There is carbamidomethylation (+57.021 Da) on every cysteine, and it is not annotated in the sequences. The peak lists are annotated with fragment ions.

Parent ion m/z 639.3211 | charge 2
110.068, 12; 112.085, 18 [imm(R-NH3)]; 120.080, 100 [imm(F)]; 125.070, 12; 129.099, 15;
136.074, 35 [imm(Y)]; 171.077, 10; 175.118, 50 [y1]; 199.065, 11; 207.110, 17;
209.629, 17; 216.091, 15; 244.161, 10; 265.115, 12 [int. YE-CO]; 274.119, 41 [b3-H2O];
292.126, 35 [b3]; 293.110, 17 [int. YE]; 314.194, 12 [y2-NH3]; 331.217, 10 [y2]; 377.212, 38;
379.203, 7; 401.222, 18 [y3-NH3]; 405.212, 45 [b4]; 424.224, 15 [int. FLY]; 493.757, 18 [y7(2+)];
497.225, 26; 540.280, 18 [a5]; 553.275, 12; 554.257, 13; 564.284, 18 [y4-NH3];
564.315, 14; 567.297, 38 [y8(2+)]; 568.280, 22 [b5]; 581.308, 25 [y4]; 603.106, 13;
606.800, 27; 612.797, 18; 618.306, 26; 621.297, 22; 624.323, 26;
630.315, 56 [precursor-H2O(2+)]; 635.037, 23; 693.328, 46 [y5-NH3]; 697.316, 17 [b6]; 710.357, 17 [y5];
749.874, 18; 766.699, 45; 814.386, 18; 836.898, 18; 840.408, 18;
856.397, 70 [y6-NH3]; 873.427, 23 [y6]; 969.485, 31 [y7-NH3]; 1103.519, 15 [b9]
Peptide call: GSFLYEYSRR
Certainty: confident
Mods: none
Chemical formula: C58H84N16O17
Theoretical neutral mass: 1276.6200 Da
Precursor mass error: +6.0 ppm
Matched intensity: 62%
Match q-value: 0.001
Observed mass: 1276.628 Da
Peptide ends: one end was not made by the enzyme

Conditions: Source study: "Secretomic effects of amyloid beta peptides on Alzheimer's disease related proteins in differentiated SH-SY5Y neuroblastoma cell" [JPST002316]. Derived from Homo sapiens. The sample: strain: SH-SY5Y; material: culture medium (secretome); differentiation: retinoic acid and BDNF; dose: 100 µg/mL; medium: DMEM with 10% FBS; method: nanoLC ZenoTOF 7600 DDA. The peptides result from digestion with trypsin. Ion dissociation was performed by HCD.